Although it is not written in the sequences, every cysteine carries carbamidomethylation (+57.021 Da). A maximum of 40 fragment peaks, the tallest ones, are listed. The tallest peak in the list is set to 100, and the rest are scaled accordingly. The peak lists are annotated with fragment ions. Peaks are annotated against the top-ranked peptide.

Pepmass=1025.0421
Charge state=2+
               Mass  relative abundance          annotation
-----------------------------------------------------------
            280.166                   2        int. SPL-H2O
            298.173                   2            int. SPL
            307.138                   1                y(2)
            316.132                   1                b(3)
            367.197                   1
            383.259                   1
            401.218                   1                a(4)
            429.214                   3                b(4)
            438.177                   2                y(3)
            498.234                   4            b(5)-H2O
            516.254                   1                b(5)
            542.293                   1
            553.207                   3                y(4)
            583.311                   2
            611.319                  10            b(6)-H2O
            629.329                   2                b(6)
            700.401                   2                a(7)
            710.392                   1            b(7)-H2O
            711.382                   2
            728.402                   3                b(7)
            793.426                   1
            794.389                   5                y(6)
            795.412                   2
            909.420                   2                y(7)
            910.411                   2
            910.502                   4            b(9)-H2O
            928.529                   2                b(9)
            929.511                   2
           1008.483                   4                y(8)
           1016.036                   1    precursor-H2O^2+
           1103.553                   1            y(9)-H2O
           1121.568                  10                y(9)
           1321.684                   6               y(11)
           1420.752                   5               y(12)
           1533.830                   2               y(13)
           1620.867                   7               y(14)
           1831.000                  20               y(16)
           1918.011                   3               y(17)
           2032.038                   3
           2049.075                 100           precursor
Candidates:
1. MSPLSIVTVLVDKIDMCK (confidence 0.99)
PTMs: only the fixed ones
Error: -1.1 ppm
Explained intensity: 93%
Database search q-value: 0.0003
Neutral mass: 2048.070 Da
Residues whose order the peaks leave open: T8-V9, K13-I14, C17-K18

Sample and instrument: Sample origin: Mus musculus. Sample details: material: sperm from caudal epididymis; time: 8 weeks old; multiplexed genotypes: Tmem232 knockout and wild type. The digestion used trypsin. The spectra were recorded on timsTOF Pro. Processing: isotope clusters collapsed and converted to charge 1; other peaks left as measured.